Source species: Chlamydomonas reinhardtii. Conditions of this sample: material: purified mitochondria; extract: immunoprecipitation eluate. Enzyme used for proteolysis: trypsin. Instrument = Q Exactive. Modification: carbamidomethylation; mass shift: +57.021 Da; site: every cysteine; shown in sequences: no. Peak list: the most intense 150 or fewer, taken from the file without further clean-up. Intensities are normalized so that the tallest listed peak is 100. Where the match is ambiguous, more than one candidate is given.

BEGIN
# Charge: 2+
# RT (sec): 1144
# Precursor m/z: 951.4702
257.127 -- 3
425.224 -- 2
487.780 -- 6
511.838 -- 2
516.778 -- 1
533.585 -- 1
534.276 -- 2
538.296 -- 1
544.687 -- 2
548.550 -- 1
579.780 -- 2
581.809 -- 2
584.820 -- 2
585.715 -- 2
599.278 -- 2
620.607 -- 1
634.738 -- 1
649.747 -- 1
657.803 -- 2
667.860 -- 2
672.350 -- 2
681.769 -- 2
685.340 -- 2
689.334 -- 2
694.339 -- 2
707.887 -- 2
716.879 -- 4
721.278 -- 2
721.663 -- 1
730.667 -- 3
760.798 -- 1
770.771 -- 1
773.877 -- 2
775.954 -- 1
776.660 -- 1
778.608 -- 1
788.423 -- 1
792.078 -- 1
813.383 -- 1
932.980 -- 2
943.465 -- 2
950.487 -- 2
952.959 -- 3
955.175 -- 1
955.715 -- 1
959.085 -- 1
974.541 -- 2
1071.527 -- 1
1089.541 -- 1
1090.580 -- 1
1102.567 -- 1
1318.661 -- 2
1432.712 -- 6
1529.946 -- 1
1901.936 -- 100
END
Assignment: GAQVDAGVDDATLRPSSSR
Posterior probability: 90%
Modifications: none
Molecular formula: C76H128N26O31
Error: +1.0 ppm
Share of listed intensity explained: 63%
Backbone bonds with an ion: 6 of 18
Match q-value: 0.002
Source protein: Uncharacterized protein (CHLRE_13g571100v5, A0A2K3CZN7)
Residues: 46-64
Order not shown by the fragments: G1-Q3, D5-G7, V8-D9, A11-R14, P15-R19
Peak annotations:
  974.54 y9
  487.78 y9^2
  773.88 y15^2
  257.13 b3
  599.28 b7
  813.38 b9
  685.34 b14^2
  672.35 y6-NH3
  1901.94 precursor